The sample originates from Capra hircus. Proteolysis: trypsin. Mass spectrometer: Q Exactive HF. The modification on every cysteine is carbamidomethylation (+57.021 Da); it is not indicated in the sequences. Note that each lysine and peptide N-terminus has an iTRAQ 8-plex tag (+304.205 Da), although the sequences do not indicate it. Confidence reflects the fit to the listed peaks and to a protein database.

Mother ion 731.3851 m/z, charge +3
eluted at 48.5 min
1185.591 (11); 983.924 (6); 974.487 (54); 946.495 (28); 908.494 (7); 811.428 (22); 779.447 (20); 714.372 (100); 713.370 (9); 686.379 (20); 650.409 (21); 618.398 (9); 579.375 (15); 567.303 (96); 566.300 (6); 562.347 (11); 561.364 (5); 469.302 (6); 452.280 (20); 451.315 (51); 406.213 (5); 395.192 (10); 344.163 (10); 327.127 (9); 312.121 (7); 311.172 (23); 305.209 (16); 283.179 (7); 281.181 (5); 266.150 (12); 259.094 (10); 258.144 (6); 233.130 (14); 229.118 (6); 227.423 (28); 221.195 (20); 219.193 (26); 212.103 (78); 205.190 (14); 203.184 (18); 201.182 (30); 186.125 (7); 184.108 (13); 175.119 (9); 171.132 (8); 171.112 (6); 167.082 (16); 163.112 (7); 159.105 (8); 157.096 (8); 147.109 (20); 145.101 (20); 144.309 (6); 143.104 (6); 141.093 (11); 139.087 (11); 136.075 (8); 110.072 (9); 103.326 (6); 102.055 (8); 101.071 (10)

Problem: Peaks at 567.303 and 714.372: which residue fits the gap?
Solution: The spacing of 147.069 matches phenylalanine (F), whose residue mass is 147.068.

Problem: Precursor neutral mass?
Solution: 2191.133 Da, the result of (m/z minus 1.00728) times 3.

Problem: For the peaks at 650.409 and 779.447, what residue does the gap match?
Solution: gap=129.038; residue=glutamate (E); residue mass=129.043

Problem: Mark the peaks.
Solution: 451.315 (y1 +K), 579.375 (y2 +Q), 650.409 (y3 +A), 779.447 (y4 +E), 908.494 (y5 +E), 452.280 (b1 +F), 567.303 (b2 +D), 714.372 (b3 +F), 811.428 (b4 +P), 974.487 (b5 +Y), 1185.591 (b7 +PN), 561.364 (y2-H2O), 562.347 (y2-NH3), 686.379 (a3), 946.495 (a5), 184.108 (PN-CO internal), 212.103 (PN internal), 229.118 (VE internal), 311.172 (PNV internal), 101.071 (Q immonium), 102.055 (E immonium), 136.075 (Y immonium), 305.209 (whole tag)

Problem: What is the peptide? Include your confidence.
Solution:
- FDFPYPNVEEAQK (99%)

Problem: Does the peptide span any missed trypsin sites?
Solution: No site was missed.

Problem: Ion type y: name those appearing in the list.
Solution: y1, y2, y3, y4 and y5.